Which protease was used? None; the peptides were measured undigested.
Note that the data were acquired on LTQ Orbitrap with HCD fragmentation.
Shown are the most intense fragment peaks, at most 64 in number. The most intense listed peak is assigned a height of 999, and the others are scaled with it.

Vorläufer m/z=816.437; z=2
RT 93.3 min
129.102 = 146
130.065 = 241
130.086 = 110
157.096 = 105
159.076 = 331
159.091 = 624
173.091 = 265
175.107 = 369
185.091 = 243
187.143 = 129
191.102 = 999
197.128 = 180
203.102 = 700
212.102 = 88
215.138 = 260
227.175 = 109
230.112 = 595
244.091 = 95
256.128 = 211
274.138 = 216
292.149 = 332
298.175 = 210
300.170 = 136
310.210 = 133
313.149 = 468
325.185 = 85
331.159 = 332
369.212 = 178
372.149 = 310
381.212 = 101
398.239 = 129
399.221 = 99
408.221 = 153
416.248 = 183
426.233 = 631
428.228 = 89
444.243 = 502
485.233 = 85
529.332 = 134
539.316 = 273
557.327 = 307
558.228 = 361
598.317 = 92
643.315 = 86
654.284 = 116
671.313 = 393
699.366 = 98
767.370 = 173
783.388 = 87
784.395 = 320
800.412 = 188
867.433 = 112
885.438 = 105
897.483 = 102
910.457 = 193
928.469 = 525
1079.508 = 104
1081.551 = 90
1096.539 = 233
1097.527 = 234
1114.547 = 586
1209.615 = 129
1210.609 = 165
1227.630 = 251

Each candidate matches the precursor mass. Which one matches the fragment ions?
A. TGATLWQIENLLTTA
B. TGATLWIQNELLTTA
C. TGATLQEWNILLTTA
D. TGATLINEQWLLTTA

The answer is D, TGATLINEQWLLTTA. Matched fragment ions of the b and y series: 8 for A, 8 for B, 8 for C and 11 for D.

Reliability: near certain, 99%
Fragment matches:
191.102	y2
292.149	y3
159.076	b2
230.112	b3
331.159	b4
444.243	b5
557.327	b6
800.412	b8
928.469	b9
1114.547	b10
1227.630	b11
173.091	y2-H2O
274.138	y3-H2O
212.102	b3-H2O
313.149	b4-H2O
426.233	b5-H2O
539.316	b6-H2O
783.388	b8-NH3
910.457	b9-H2O
1096.539	b10-H2O
1097.527	b10-NH3
1209.615	b11-H2O
1210.609	b11-NH3
416.248	a5
529.332	a6
175.107	int TT-CO
185.091	int TT-H2O
187.143	int TL-CO
197.128	int TL-H2O
203.102	int TT
215.138	int TL
227.175	int LI
244.091	int NE
300.170	int WL
372.149	int NEQ
428.228	int QWL
485.233	int INEQ
558.228	int NEQW
159.091	immonium W